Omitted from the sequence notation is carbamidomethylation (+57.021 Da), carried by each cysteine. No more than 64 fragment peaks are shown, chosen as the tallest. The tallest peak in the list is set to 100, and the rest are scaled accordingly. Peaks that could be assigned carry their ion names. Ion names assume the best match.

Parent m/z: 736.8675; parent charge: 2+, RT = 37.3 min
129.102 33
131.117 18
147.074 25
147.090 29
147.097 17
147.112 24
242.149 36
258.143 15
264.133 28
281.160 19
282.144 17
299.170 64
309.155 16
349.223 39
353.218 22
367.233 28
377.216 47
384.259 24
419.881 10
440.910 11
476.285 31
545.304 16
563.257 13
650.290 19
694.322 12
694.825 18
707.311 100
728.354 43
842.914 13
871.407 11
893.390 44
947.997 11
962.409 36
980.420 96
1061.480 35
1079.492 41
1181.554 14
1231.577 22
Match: unidentified

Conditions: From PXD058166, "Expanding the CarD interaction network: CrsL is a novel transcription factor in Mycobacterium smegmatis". Source organism: Mycolicibacterium smegmatis. Protein digestion was performed with trypsin. Instrument: Orbitrap Fusion Lumos; fragmentation: HCD.